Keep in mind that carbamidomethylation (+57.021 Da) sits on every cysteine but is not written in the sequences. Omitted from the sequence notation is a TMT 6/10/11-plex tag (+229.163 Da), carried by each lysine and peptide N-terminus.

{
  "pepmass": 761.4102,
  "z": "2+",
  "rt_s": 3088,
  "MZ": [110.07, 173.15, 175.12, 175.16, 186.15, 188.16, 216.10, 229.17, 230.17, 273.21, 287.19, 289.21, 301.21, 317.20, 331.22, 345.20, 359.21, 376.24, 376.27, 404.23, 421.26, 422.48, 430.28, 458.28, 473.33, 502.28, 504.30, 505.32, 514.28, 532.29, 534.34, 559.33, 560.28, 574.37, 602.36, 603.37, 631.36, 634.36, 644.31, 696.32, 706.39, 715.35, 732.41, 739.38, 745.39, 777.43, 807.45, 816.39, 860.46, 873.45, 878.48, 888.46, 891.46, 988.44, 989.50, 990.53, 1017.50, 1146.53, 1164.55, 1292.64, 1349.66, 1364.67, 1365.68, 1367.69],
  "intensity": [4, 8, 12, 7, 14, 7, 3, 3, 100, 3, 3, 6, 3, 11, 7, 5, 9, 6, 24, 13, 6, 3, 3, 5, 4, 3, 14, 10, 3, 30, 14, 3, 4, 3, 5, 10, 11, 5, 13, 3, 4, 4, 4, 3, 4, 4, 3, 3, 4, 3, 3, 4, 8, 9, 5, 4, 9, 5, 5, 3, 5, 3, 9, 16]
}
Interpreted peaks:
y1 376.27
y2 505.32
y3 634.36
y5 891.46
y6 990.53
b1 317.20
b2 404.23
b3 532.29
b4 631.36
b6 888.46
b7 1017.50
b8 1146.53
y4-NH3 745.39
y5-H2O 873.45
b3-H2O 514.28
a1 289.21
a2 376.24
a3 504.30
a4 603.37
a6 860.46
a7 989.50
whole tag 230.17
Interpretation: SSQVEQEEK
Certainty: 0.99
Modifications: only the fixed ones
Monoisotopic mass: 1520.8088 Da
Error: -1.9 ppm
Share of listed intensity explained: 55%
Bonds covered: 7 of 8
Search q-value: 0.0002
Neutral mass: 1520.806 Da
Order not fixed by the main ion series: E5-Q6

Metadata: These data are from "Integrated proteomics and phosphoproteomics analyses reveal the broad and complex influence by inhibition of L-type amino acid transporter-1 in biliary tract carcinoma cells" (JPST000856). The analysed material came from Homo sapiens. Conditions of this sample: strain: KKU-055; material: biliary tract cancer cells; extract: whole proteome. Protein cleavage by trypsin. Instrument | Q Exactive.